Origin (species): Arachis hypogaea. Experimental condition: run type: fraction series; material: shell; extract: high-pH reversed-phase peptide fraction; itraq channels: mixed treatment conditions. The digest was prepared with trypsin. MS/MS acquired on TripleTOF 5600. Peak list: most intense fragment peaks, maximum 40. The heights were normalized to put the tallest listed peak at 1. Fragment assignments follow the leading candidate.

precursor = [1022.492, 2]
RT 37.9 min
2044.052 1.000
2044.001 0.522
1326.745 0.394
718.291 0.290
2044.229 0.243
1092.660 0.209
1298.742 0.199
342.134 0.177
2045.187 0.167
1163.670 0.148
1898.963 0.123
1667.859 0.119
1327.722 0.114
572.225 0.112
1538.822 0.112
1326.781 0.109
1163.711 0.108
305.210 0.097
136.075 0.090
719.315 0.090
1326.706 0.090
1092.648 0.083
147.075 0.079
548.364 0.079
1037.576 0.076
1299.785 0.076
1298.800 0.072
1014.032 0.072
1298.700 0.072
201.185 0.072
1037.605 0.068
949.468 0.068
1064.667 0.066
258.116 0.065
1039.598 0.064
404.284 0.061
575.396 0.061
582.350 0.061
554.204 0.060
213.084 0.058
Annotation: 136.075 = Imm-Y; 147.075 = y1; 572.225 = int(PDETE); 582.350 = b7^2+; 718.291 = y6; 949.468 = b13^2+; 1092.648 = b6; 1163.670 = b7; 1298.742 = a8; 1326.745 = b8; 1538.822 = b10; 1667.859 = b11
Top hit: (itraq8)-IREFLEAYPDETEQ - good
Modifications: an iTRAQ 8-plex tag on the N-terminus | Calculated mass: 2043.0104 Da | Matched intensity: 30% | Bonds covered: 6 of 13 | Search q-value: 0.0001 | Precursor neutral mass: 2042.969 Da | Stretches of unproven order: I1-E6, P9-D10, T12-E13